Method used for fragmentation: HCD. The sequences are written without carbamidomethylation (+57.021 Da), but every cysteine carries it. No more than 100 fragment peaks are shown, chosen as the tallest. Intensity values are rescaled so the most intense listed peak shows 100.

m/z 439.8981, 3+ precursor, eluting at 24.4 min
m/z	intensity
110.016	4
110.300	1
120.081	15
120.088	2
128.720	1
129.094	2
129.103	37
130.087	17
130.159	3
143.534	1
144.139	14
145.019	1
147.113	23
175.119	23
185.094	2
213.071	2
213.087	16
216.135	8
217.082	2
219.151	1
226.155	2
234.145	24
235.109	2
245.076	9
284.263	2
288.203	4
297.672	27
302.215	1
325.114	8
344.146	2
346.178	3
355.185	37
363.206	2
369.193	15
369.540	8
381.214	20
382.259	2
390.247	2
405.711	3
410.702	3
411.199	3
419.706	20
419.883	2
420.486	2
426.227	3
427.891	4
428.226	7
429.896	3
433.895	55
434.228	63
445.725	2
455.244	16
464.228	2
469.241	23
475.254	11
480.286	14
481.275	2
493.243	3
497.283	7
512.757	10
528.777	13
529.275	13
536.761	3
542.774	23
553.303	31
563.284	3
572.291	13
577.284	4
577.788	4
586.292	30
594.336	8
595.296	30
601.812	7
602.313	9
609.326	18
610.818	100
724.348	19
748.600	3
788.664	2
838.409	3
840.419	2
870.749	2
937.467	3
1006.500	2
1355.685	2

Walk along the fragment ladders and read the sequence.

The neutral mass is 1316.672 Da for the 3+ precursor at m/z 439.8981.

Reading the y ions from the C-terminus, with water plus a proton (19.018) as the start:
y1 147.113: +128.095 = K
y2 234.145: +87.032 = S
y3 381.214: +147.069 = F
y4 480.286: +99.072 = V
y5 609.326: +129.040 = E
y6 724.348: +115.022 = D
From the end of the y ladder to the whole peptide (MH+): 593.33 = a gap, left open

b series, read from the N-terminus, beginning at a proton (1.007):
b2 213.087: +212.080 = a gap that fits D + P (order open)
b3 369.193: +156.106 = R
b5 594.336: +225.143 = a gap that fits K + P (order open)
b7 838.409: +244.073 = a gap that fits D + E, or M(+15.99) + P (order open)
b8 937.467: +99.058 = V
How far from the last b ion to MH+ minus water? 362.20 = a gap, left open

What the steps support is <gap 212.080>R<gap 225.143>DEVFSK; they leave the rest open.

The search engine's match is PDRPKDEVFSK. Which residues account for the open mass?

- PD: calculated 212.080, observed 212.080
- PK: calculated 225.148, observed 225.143
Total: 1316.672 Da calculated, 1316.672 Da from the precursor.

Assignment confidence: confident
Ion assignments: 147.113 = y(1) | 234.145 = y(2) | 381.214 = y(3) | 480.286 = y(4) | 609.326 = y(5) | 724.348 = y(6) | 475.254 = y(8)^2 | 553.303 = y(9)^2 | 610.818 = y(10)^2 | 213.087 = b(2) | 369.193 = b(3) | 594.336 = b(5) | 297.672 = b(5)^2 | 355.185 = b(6)^2 | 838.409 = b(7) | 419.706 = b(7)^2 | 937.467 = b(8) | 469.241 = b(8)^2 | 542.774 = b(9)^2 | 586.292 = b(10)^2 | 129.103 = y(1)-H2O | 130.087 = y(1)-NH3 | 216.135 = y(2)-H2O | 363.206 = y(3)-H2O | 601.812 = y(10)-H2O^2 | 346.178 = b(6)-H2O^2 | 410.702 = b(7)-H2O^2 | 577.284 = b(10)-H2O^2 | 433.895 = p-H2O^3 | 434.228 = p-NH3^3 | 217.082 = int. DE-CO | 226.155 = int. PK | 235.109 = int. FS | 245.076 = int. DE | 344.146 = int. DEV | 382.259 = int. RPK | 497.283 = int. DRPK | 120.081 = imm F | 577.788 = b(10)-H2O^2 13C | 602.313 = y(10)-H2O^2 13C